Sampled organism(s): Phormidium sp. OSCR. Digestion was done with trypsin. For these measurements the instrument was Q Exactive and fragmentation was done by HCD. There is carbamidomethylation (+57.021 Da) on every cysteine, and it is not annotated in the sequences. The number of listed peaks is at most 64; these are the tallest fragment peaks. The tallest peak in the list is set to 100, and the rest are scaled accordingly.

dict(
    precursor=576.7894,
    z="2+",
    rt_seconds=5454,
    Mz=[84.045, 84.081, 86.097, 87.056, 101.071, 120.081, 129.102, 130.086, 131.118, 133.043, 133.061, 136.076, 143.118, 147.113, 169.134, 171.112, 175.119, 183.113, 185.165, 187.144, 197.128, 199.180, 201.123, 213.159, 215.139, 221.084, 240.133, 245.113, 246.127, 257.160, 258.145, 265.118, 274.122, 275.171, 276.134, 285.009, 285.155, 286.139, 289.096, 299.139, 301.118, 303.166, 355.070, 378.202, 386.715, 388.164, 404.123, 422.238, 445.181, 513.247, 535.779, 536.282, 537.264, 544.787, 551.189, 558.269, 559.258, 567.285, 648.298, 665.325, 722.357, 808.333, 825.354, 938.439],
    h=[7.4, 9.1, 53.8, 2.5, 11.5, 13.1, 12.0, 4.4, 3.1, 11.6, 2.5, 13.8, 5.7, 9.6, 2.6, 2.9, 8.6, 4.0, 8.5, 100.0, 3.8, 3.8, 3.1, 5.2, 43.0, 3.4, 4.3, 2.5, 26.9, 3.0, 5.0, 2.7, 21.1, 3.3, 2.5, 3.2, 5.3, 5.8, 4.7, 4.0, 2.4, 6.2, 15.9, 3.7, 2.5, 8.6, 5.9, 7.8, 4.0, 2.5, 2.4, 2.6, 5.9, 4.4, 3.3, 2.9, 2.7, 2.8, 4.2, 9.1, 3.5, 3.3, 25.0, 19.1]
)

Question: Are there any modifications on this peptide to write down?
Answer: No, there is none to report.

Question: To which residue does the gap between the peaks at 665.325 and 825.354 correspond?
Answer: The observed gap, 160.029, agrees with the residue mass of cysteine (C) with carbamidomethylation, 160.031.

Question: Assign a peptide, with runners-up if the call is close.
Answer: TLICQDFQK [almost certain]

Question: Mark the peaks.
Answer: a2 (187.144), imm(L/I) (86.097), b2 (215.139), IC-CO internal (246.127), y6 (825.354), IC internal (274.122), y7 (938.439), imm(F) (120.081), y1-H2O (129.102), imm(C(cam)) (133.043), imm(Q) (101.071), y1 (147.113), y5 (665.325), imm(K-NH3) (84.081), y3 (422.238), imm(Q-NH3) (84.045), CQD internal (404.123), y4 (537.264), y2-NH3 (258.145), CQ internal (289.096), y1-NH3 (130.086), y5-NH3 (648.298), b2-H2O (197.128), y6-NH3 (808.333), CQDF internal (551.189), y2 (275.171), y2-H2O (257.160), FQ internal (276.134)

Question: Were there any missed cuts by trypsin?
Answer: Zero.